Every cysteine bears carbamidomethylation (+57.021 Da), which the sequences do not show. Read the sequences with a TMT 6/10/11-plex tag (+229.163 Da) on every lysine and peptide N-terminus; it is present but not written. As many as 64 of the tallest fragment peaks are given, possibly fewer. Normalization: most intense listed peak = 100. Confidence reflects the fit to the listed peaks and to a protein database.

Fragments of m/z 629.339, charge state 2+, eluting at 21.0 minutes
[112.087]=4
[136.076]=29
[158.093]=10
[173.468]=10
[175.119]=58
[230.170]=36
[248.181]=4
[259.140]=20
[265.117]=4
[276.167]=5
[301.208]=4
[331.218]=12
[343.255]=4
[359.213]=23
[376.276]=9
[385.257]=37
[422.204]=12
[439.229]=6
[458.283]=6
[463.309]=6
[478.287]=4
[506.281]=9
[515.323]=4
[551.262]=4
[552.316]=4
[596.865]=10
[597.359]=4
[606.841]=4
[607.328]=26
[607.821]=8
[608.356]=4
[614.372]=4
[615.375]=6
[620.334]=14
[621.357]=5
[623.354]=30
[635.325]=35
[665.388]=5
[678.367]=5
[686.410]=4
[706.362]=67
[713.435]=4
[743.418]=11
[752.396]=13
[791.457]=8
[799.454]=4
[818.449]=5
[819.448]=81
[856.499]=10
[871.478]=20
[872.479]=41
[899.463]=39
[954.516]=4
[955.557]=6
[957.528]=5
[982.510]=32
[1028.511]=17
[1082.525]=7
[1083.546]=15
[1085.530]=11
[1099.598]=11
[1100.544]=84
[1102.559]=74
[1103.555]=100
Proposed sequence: EFEALYTR
Match confidence: firm, 99%
PTMs: only the fixed ones
Formula: C55[13C]4H89N12[15N]O17
Cleavages seen: 7 of 7
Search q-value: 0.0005
Precursor neutral mass: 1256.663 Da
Residues the ladder does not order: none
Annotated peaks: 819.448 -> b(5), 706.362 -> b(4), 175.119 -> y(1), 899.463 -> y(7), 230.170 -> cleaved tag, 635.325 -> b(3), 982.510 -> b(6), 623.354 -> y(5), 136.076 -> Y immonium, 607.328 -> a(3), 359.213 -> b(1), 259.140 -> y(2)-NH3, 620.334 -> precursor-H2O++, 752.396 -> y(6), 422.204 -> y(3)-NH3, 331.218 -> a(1), 158.093 -> y(1)-NH3, 506.281 -> b(2), 791.457 -> a(5), 439.229 -> y(3), 678.367 -> a(4), 276.167 -> y(2), 954.516 -> a(6), 552.316 -> y(4), 112.087 -> R-NH3 immonium, 265.117 -> internal YT, 478.287 -> a(2)

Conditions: Sample origin: Chlamydomonas reinhardtii. Sample details: material: extracellular vesicles from culture medium. Protein digestion was performed with trypsin. Fragmentation: HCD; instrument: Orbitrap Fusion.